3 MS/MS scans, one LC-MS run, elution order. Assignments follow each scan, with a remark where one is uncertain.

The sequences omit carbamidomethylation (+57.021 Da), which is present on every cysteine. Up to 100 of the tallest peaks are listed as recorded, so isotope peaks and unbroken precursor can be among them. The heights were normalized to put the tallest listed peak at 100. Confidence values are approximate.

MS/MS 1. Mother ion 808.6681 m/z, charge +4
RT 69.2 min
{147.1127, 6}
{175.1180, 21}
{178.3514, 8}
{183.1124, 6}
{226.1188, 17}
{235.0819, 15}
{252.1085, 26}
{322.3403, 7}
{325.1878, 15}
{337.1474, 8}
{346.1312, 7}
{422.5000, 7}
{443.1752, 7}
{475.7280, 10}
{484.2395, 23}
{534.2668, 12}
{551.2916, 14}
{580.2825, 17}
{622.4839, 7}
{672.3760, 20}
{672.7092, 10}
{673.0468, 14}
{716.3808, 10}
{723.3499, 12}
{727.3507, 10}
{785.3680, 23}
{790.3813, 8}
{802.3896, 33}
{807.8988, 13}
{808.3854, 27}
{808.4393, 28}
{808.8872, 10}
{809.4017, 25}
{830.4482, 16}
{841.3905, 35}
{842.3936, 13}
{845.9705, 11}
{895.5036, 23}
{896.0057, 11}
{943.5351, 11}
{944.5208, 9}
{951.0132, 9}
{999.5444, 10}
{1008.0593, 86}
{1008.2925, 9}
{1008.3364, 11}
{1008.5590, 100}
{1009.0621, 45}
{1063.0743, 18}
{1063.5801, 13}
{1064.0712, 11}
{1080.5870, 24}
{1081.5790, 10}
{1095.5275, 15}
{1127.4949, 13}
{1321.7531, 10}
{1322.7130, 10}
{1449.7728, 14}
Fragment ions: none
Leading candidate: unidentified

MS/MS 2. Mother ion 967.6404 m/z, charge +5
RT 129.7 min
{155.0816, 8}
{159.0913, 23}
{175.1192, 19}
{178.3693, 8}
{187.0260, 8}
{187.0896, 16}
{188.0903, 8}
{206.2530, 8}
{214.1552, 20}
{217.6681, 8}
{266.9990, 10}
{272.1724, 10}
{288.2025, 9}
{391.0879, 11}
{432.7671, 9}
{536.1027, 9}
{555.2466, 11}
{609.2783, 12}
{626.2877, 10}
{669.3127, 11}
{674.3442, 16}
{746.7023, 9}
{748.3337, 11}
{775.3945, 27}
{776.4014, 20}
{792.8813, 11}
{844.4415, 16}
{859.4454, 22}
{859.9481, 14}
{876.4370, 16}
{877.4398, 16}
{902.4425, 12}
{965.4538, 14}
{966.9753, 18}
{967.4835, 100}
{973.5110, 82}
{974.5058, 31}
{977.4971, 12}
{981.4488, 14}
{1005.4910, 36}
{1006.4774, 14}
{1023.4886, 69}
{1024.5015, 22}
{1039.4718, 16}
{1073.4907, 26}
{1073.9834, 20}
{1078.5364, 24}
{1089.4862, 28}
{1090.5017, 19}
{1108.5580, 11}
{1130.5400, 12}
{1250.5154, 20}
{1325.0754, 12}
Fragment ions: none
Leading candidate: no peptide assigned

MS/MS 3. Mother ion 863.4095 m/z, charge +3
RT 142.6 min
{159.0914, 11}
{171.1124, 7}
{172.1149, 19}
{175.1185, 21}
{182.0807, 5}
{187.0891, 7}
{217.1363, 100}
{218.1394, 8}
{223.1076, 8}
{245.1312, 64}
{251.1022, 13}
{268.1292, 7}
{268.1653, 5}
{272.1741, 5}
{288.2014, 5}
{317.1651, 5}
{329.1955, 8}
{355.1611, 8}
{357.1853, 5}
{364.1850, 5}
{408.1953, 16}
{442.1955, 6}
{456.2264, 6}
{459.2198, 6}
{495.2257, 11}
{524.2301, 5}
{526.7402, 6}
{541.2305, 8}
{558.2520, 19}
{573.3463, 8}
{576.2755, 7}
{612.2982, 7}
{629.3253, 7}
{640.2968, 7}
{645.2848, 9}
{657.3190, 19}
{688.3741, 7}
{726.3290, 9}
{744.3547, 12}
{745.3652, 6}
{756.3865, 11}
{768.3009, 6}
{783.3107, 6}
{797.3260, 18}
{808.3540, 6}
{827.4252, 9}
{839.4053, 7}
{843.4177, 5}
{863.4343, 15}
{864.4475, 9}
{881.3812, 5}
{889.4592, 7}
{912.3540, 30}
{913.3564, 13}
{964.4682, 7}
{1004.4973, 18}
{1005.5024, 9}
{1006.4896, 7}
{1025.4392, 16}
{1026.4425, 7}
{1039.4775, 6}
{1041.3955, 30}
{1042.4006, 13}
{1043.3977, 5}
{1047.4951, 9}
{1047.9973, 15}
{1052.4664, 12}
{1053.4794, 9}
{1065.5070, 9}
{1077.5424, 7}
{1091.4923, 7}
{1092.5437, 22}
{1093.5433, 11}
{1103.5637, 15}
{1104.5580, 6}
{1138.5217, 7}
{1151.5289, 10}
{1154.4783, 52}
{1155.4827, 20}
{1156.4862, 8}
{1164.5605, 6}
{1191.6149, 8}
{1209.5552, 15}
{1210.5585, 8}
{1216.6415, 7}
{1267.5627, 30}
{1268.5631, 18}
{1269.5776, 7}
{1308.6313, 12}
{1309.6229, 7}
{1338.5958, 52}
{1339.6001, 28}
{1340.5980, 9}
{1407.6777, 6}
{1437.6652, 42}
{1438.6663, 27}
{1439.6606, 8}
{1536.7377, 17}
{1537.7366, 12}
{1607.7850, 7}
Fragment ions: none
Leading candidate: not identified

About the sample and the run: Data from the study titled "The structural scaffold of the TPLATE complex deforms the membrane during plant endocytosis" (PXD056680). Species of origin: Arabidopsis thaliana. Proteins were proteolysed with trypsin.